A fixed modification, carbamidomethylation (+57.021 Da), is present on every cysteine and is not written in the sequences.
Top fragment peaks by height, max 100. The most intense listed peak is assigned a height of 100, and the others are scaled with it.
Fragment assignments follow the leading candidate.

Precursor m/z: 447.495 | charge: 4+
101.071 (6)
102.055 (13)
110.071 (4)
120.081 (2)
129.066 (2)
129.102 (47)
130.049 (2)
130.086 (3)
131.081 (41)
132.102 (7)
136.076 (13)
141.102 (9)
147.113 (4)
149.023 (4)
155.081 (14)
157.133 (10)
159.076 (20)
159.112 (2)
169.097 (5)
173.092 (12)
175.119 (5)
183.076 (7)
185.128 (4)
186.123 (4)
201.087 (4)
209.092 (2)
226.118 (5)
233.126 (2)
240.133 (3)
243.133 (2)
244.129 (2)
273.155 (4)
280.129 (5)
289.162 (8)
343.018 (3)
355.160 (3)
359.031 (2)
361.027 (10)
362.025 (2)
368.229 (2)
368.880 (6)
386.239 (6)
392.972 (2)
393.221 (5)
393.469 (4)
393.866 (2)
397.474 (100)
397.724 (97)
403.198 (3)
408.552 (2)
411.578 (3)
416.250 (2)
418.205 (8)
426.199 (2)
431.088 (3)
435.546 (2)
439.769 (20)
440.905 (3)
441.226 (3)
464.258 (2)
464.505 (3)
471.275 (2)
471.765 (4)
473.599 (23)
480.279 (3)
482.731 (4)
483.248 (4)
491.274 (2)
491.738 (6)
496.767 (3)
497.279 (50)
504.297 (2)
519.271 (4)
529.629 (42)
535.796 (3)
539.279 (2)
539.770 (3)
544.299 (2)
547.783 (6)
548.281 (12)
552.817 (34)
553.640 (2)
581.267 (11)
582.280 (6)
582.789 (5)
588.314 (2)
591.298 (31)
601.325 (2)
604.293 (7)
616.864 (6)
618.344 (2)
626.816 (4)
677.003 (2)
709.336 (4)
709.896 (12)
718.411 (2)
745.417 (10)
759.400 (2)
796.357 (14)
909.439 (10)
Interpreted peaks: a1 (102.055), imm. H (110.071), a2 (173.092), y1 (175.119), b2-H2O (183.076), b2 (201.087), internal PAG (226.118), internal APA (240.133), b3-H2O (280.129), internal PAGE (355.160), y9+++ (368.880), y14++++ (397.474), y14++++ M+1 (397.724), y10+++ (411.578), b5 (426.199), y7++ (439.769), y12+++ (473.599), y13+++ (497.279), y14+++ (529.629), y9-NH3++ (544.299), y9++ (552.817), y10++ (616.864), y12++ (709.896), y13++ (745.417)
Top candidate: EAPAGEKPEPVRTHLR - 99%
Modifications: none
Share of listed intensity explained: 51%
Bond coverage: 8 of 15
Measured neutral mass: 1785.951 Da

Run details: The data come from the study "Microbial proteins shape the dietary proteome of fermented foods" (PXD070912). Sample details: material: tempeh; extract: SDS lysate, S-Trap tryptic peptides. Proteolytic enzyme: trypsin. Fragmentation by HCD; spectra measured on Orbitrap Exploris 480.